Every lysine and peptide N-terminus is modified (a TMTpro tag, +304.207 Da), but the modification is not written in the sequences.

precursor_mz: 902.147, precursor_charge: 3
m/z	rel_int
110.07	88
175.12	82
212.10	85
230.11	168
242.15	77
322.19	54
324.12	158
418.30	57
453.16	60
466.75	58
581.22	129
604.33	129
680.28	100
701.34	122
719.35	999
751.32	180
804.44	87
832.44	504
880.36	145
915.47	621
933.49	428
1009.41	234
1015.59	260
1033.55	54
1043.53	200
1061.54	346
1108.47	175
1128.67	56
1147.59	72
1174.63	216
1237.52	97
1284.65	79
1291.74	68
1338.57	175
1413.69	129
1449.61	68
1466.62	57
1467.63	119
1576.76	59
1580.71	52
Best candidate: IANDNSLN[+0.9840]HEYLPILGLAEFR, toss-up; or IANDN[+0.9840]SLNHEYLPILGLAEFR, long shot; or IAN[+0.9840]DNSLNHEYLPILGLAEFR, long shot
Positional isomers that this scan does not fully resolve.
Ions assigned, taking the likeliest candidate:
  110.07 imm. H
  175.12 y1
  242.15 int(GLA)
  322.19 y2
  418.30 b1
  1015.59 y9
  1128.67 y10
  1147.59 b8
  1284.65 b9
  1291.74 y11
  1413.69 b10
  1576.76 b11

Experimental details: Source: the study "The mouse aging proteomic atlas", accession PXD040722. In terms of species, the sample is from Mus musculus. Sample details: strain: C57BL/6J; genotype: wild type; mixed in run: ages 6, 15, 24 and 30 months. The sample was digested using trypsin. MS instrument: Orbitrap Fusion Lumos.